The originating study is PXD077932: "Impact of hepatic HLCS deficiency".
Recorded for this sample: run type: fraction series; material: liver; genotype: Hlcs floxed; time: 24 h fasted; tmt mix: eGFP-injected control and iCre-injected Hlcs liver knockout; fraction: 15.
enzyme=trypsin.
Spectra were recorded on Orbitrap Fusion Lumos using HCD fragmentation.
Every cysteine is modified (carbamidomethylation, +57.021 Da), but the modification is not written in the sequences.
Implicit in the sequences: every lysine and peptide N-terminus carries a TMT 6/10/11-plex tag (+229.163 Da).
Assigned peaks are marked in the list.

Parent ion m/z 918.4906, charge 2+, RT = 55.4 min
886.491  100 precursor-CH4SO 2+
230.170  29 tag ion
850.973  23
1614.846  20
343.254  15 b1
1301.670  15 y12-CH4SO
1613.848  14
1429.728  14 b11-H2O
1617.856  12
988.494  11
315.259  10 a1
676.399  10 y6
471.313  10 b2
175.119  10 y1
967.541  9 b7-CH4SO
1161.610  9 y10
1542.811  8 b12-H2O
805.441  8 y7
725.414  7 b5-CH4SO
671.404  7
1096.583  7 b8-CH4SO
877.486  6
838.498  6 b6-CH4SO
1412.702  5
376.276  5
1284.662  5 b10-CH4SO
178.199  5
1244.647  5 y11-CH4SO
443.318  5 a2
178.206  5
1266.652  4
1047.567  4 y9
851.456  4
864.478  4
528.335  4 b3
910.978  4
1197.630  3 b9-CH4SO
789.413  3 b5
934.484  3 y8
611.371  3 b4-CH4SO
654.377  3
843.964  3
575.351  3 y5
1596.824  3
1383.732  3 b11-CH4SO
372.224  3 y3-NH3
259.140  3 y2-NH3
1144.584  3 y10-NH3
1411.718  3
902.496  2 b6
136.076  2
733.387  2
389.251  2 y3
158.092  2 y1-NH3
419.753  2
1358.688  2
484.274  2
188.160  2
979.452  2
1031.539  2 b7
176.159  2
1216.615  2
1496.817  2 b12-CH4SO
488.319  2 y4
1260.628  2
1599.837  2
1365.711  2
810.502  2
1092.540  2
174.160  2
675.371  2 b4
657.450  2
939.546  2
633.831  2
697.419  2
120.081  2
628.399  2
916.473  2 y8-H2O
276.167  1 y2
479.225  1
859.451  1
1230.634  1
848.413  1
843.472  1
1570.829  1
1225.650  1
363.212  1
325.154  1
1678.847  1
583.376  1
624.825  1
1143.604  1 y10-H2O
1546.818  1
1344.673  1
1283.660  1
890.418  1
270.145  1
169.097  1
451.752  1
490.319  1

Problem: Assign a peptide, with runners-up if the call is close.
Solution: LQGM(+15.99)NLEETSVLTR (confidence 0.99)

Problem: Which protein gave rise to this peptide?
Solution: Thymidine phosphorylase (Tymp, Q99N42), residues 66 to 79.

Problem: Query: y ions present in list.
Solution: y1, y2, y3, y4, y5, y6, y7, y8, y9 and y10.

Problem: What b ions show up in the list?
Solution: b1, b2, b3, b4, b5, b6 and b7.

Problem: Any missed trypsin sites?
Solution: No missed cleavages.